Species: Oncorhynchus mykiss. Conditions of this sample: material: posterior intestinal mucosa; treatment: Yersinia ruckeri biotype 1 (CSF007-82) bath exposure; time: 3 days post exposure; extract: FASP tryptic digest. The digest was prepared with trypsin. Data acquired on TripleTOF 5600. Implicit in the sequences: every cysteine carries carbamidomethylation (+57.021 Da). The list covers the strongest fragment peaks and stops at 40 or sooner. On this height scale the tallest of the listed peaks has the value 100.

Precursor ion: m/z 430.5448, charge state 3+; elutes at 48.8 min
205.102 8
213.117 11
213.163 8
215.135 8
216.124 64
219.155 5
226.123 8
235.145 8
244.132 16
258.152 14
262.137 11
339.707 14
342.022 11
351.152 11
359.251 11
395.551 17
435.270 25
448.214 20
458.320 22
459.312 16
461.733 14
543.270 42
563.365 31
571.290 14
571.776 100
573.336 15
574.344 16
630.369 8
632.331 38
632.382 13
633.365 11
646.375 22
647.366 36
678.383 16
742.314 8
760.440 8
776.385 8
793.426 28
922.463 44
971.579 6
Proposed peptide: FGYEDDKFLR
Confidence: confident
Alternative assignments: -
Molecular formula: C60H84N14O18
Error: +2.9 ppm
Backbone bonds with an ion: 7 of 9
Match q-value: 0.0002
Observed mass: 1288.613 Da
Matched peaks: 435.27 = y3 +FLR, 563.37 = y4 +K, 678.38 = y5 +D, 793.43 = y6 +D, 922.46 = y7 +E, 461.73 = y7^2, 543.27 = y8^2 +Y, 571.78 = y9^2 +G, 776.39 = y6-17